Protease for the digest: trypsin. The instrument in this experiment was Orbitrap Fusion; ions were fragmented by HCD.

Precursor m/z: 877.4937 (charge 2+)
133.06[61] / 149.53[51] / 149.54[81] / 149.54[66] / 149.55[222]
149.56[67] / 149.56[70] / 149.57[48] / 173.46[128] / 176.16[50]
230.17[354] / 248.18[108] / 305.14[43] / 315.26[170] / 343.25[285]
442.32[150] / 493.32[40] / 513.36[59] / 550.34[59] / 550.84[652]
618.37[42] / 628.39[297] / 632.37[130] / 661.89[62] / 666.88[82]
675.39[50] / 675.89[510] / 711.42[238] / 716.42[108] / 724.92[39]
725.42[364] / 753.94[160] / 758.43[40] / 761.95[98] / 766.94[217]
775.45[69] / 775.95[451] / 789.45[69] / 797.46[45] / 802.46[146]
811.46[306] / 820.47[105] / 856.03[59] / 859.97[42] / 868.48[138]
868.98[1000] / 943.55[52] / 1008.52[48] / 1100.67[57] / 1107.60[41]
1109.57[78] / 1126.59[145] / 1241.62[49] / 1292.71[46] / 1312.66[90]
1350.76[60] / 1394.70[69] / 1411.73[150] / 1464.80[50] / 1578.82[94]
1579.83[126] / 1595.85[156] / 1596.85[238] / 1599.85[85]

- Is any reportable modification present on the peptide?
  Yes, it bears a TMT 6/10/11-plex tag on the N-terminus and a TMT 6/10/11-plex tag on K5.

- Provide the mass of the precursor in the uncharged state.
  1752.973 Da, found by subtracting 1.00728 from the m/z and multiplying the difference by 2.

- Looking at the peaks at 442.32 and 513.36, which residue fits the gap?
  Gap: 71.04 | Match: alanine (A) | Residue mass: 71.04

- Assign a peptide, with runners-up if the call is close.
  (tmt)-IVADK(tmt)DYSVTAN
ID confidence: 0.99

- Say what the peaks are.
  y1 133.06
cleaved tag 230.17
y3 305.14
a1 315.26
b1 343.25
b2 442.32
b3 513.36
b6^2 550.84
b4 628.39
b7^2 632.37
b8-H2O^2 666.88
b8^2 675.89
b9-H2O^2 716.42
b9^2 725.42
b10-H2O^2 766.94
b10^2 775.95
b11-H2O^2 802.46
b11^2 811.46
p-H2O^2 868.48
p-NH3^2 868.98
b6 1100.67
y8-NH3 1109.57
y8 1126.59
y9 1241.62
y10 1312.66
b8 1350.76
y11-NH3 1394.70
y11 1411.73

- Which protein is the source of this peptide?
  L-lactate dehydrogenase B chain (LDHB, P07195), residues 78 to 89.